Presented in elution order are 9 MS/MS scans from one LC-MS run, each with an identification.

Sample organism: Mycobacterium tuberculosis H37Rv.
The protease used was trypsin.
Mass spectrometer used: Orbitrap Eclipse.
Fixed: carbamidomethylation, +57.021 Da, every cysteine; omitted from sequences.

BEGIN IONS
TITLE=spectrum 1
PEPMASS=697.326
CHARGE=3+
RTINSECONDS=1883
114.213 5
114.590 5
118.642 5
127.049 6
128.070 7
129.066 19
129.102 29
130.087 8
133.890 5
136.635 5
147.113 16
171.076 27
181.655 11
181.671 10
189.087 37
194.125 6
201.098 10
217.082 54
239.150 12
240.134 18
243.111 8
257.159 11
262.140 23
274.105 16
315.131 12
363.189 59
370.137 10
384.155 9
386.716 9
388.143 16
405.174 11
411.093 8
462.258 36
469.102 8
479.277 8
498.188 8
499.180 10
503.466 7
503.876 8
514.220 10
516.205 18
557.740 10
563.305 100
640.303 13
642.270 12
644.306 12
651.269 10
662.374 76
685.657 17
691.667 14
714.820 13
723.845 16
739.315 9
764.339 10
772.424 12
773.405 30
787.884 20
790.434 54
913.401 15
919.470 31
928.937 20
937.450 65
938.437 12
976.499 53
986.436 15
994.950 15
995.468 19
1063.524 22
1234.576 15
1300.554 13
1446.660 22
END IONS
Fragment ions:
ion	m/z
y1	147.113
y2	262.140
y3	363.189
y4	462.258
y5	563.305
y6	662.374
y7	790.434
y8	919.470
y9	976.499
y10	1063.524
y12	1234.576
y14	1446.660
y14 2+	723.845
y15 2+	787.884
y18 2+	937.450
y19 2+	994.950
b2	217.082
b3	274.105
b4	388.143
b5	516.205
b6	644.306
b9	913.401
b10 2+	514.220
b11 2+	557.740
b13	1300.554
b15 2+	764.339
y1-H2O	129.102
y1-NH3	130.087
y7-H2O	772.424
y7-NH3	773.405
y7-H2O 2+	386.716
y14-H2O 2+	714.820
y18-NH3 2+	928.937
y19-NH3 2+	986.436
b4-H2O	370.137
b5-H2O	498.188
b5-NH3	499.180
b13-NH3 2+	642.270
a2	189.087
int. NQ	243.111
int. QK	257.159
int. GEQ	315.131
int. PDGN	384.155
Call: TDGNQKPDGNSGEQVTVTDK
P(correct): 99%

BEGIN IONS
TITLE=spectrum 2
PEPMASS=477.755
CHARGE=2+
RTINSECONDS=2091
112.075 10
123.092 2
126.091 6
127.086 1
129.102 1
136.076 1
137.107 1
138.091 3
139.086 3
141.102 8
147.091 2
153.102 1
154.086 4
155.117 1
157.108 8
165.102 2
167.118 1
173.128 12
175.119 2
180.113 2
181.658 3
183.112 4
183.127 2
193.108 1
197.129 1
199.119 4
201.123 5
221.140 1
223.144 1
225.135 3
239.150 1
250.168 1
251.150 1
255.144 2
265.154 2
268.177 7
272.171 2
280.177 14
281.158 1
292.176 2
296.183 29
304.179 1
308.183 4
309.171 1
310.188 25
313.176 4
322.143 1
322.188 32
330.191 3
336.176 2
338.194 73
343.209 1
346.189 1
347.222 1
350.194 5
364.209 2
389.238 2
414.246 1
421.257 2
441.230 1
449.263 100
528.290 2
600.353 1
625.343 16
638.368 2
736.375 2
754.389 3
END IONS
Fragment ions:
ion	m/z
y1	175.119
y2	272.171
y3	343.209
y4	414.246
y5	528.290
y6	625.343
y6 2+	313.176
y7	754.389
b2	201.123
y1-H2O	157.108
y2-NH3	255.144
y7-H2O	736.375
b2-H2O	183.112
a2	173.128
Call: SLEPNAAPR
P(correct): 90%

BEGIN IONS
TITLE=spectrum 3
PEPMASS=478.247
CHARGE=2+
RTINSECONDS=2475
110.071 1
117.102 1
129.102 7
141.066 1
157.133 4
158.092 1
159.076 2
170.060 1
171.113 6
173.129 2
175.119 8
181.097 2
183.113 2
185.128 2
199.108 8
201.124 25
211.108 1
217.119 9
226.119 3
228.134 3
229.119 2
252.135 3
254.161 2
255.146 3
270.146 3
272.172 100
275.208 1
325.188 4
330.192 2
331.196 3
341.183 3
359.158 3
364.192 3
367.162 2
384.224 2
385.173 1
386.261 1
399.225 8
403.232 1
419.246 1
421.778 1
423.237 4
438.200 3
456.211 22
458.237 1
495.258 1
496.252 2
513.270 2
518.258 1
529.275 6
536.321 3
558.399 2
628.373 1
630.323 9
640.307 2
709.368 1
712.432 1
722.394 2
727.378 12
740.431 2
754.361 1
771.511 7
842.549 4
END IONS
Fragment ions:
ion	m/z
y1	175.119
y2	272.172
y4	458.237
y5	529.275
y6	630.323
y7	727.378
y7 2+	364.192
b2	229.119
y1-NH3	158.092
y2-H2O	254.161
y2-NH3	255.146
y7-H2O	709.368
b2-H2O	211.108
a2	201.124
int. PT-CO	171.113
int. PT-H2O	181.097
int. PT	199.108
int. PTA-H2O	252.135
int. PTA	270.146
int. PTAA	341.183
int. TAAD	359.158
int. PTAAD	456.211
Call: DLPTAADPR
P(correct): 99%

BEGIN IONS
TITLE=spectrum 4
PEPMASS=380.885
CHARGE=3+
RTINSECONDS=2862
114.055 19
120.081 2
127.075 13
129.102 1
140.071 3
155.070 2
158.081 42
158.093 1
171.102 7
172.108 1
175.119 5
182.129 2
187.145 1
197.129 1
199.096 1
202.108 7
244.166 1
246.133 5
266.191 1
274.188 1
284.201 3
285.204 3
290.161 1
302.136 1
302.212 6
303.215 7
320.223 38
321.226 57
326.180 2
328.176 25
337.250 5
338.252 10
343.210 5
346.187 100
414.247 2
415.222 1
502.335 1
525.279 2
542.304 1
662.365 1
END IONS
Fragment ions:
ion	m/z
y1	175.119
y3	343.210
y3 2+	172.108
y4	414.247
y5	542.304
b4	415.222
y1-NH3	158.093
y3-NH3	326.180
y5-NH3	525.279
b2-H2O	197.129
a2	187.145
Call: LTEALAQAPAR
P(correct): 90%

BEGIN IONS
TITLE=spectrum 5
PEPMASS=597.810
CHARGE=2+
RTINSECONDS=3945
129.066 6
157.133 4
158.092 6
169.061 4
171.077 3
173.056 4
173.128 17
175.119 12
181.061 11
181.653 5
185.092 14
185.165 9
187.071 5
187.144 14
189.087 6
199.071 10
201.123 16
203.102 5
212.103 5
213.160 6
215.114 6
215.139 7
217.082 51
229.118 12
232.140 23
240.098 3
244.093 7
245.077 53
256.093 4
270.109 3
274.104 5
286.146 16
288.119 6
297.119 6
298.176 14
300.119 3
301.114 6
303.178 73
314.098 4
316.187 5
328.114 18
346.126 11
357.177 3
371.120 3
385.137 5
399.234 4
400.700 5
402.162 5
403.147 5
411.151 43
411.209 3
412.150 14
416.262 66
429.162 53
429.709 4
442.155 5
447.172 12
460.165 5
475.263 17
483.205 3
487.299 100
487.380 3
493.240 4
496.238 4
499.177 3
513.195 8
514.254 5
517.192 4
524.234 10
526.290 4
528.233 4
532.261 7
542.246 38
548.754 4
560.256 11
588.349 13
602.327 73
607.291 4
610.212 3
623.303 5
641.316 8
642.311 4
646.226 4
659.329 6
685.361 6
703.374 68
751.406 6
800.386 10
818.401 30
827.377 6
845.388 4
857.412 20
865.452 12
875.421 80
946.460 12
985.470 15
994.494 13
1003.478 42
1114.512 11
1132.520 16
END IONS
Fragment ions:
ion	m/z
y1	175.119
y4	475.263
y5	588.349
y6	751.406
y7	865.452
y8	994.494
b2	201.123
y1-NH3	158.092
b9-NH3	1003.478
a2	173.128
Call: SLENYIAQTR
P(correct): 90%
Probable co-eluting peptide: DETTIVEGAGDTDAIAGR, charge 3, m/z 597.62; its peaks: y2 232.140, b2 245.077, y3 303.178, b3 346.126, y4 416.262, b4 447.172, y5 487.299, b5 560.256, y6 602.327, b6 659.329, y7 703.374, y8 818.401, b8 845.388, y9 875.421, y10 946.460, y12 1132.520

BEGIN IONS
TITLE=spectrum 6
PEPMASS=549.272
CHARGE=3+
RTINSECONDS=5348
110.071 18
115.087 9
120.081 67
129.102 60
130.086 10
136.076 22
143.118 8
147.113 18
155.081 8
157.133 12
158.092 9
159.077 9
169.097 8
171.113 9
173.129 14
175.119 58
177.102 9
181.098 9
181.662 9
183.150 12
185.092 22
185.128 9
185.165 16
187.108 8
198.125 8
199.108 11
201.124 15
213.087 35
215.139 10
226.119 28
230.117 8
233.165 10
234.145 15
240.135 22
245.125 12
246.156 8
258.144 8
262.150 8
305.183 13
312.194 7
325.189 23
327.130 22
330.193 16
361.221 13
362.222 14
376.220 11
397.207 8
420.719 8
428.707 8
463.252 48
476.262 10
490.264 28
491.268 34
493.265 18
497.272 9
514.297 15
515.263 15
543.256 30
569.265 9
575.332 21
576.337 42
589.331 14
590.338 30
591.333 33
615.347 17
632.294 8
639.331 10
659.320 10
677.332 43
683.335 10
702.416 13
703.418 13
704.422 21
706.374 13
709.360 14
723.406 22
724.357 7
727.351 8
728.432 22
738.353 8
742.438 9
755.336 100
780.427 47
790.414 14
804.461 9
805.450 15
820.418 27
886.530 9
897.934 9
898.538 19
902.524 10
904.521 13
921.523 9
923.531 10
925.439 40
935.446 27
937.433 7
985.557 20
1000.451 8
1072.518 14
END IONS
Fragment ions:
ion	m/z
y1	175.119
y5	677.332
y6	790.414
y7	937.433
b3	230.117
b7	709.360
b8 2+	428.707
y1-NH3	158.092
y5-H2O	659.320
b2-H2O	155.081
b13-H2O 2+	727.351
immonium H	110.071
Call: ATGHITQM(+15.99)IEMIER
P(correct): 90%
Probable co-eluting peptide: AERGEPDLGFISAASK, charge 3, m/z 549.95; its peaks: y1 147.113, y2 234.145, y3 305.183, y4 376.220, y5 463.252, b5 543.256, y6 576.337, y7 723.406, b7 755.336, y8 780.427, b9 925.439

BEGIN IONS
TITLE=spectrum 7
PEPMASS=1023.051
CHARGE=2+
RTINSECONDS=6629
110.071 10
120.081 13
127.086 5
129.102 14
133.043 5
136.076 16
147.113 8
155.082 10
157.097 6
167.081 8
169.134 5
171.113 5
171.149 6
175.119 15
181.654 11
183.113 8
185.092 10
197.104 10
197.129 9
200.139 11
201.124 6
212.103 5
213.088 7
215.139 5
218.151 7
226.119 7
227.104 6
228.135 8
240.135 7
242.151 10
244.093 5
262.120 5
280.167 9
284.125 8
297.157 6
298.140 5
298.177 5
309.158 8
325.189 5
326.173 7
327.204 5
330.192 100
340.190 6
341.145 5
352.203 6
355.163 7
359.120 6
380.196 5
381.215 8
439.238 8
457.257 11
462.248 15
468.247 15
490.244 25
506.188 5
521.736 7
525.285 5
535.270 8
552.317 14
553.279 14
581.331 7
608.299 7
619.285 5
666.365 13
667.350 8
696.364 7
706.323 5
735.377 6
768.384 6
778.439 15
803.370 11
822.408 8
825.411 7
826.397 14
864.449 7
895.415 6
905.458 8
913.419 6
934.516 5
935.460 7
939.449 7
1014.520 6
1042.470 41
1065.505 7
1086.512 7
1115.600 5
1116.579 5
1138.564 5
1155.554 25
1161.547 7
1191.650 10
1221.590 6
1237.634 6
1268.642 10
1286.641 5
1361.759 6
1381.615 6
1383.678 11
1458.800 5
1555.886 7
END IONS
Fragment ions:
ion	m/z
y1	175.119
y9	934.516
y12	1191.650
y14	1361.759
y15	1458.800
y16	1555.886
y16 2+	778.439
b4	490.244
b2-NH3	197.104
a4	462.248
immonium F	120.081
Call: GRFEPPGIGTVGNAFVSALR
P(correct): 90%

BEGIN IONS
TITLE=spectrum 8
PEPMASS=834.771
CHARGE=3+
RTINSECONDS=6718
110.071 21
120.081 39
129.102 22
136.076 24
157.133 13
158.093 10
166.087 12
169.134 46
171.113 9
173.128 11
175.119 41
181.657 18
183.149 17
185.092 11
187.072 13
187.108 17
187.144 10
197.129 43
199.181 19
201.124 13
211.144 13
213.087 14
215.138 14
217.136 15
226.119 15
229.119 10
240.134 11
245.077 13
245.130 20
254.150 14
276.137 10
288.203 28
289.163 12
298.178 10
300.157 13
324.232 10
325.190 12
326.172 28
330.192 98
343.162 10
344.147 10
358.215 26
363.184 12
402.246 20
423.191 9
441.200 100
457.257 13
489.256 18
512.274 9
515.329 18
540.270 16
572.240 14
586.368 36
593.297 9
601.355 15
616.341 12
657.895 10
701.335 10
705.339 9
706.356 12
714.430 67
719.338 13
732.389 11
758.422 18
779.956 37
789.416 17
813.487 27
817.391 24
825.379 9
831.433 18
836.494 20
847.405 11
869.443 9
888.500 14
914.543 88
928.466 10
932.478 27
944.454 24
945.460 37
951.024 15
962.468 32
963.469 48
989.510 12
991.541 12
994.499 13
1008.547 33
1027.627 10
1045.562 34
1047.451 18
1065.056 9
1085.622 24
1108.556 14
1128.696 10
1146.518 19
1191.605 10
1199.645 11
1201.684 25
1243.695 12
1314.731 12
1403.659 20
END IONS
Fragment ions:
ion	m/z
y1	175.119
y2	289.163
y3	402.246
y4	515.329
y5	586.368
y6	714.430
y7	813.487
y8	914.543
y9	1027.627
y11	1243.695
b2	187.072
b3	300.157
b10	1047.451
b11	1146.518
y1-NH3	158.093
Call: EGIETTETGEVLDTITVQALINR
P(correct): 99%

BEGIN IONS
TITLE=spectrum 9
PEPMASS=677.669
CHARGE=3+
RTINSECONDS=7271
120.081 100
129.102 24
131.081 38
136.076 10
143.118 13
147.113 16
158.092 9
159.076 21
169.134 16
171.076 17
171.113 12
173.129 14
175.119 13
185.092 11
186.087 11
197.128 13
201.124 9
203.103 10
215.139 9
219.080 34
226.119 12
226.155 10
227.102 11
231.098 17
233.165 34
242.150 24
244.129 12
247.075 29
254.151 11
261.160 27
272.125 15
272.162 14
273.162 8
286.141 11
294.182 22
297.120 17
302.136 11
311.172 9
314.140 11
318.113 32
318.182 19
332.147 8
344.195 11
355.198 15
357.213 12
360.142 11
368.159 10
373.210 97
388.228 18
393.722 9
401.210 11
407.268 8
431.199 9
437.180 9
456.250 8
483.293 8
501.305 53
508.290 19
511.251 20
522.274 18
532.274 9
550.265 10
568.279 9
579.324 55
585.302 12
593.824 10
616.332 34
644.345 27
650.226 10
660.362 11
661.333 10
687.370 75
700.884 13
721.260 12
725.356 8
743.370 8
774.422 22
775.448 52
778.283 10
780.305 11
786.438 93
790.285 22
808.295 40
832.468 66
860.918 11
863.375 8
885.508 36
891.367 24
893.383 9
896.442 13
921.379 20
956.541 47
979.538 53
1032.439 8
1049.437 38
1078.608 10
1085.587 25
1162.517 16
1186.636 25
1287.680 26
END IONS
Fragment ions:
ion	m/z
y1	175.119
y4	508.290
y5	579.324
y7	775.448
y7 2+	388.228
y8	832.468
y9	979.538
y10	1078.608
b2	247.075
b3	318.113
b4	431.199
y1-NH3	158.092
a2	219.080
int. GPV	254.151
int. PVAS	355.198
int. VASV	357.213
int. TEE	360.142
immonium F	120.081
immonium Y	136.076
Call: DMALYTEEVFGPVASVFR
P(correct): 99%